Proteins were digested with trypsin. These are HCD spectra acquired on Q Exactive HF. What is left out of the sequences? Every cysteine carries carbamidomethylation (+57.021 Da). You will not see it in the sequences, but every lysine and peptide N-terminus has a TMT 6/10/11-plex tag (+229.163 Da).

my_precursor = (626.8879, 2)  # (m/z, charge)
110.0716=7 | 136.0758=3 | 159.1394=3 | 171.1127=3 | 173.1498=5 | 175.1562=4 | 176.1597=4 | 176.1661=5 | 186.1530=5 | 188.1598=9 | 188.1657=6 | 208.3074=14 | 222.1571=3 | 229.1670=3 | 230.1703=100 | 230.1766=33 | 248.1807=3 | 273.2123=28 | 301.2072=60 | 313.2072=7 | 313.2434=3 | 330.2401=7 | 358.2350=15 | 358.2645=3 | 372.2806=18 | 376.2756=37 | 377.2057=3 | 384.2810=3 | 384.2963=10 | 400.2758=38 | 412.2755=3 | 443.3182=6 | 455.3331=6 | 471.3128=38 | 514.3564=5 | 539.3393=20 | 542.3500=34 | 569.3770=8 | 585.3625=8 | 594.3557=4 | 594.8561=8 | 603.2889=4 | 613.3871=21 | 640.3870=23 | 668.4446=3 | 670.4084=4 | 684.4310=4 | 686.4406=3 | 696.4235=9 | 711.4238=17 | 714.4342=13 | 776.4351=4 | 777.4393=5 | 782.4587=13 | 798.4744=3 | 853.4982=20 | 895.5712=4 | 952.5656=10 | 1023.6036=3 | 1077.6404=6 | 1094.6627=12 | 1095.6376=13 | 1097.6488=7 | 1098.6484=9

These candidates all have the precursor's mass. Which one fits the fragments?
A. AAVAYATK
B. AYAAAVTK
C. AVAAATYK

AVAAATYK, option C.

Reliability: 0.99
Annotation: 230.1703 -> intact tag, 301.2072 -> b1, 471.3128 -> b3, 400.2758 -> b2, 376.2756 -> y1, 542.3500 -> b4, 273.2123 -> a1, 640.3870 -> y3, 613.3871 -> b5, 539.3393 -> y2, 853.4982 -> y6, 372.2806 -> a2, 711.4238 -> y4, 782.4587 -> y5, 714.4342 -> b6, 952.5656 -> y7, 696.4235 -> b6-H2O, 443.3182 -> a3, 514.3564 -> a4, 136.0758 -> immonium Y, 171.1127 -> int VA, 686.4406 -> a6, 358.2645 -> y1-H2O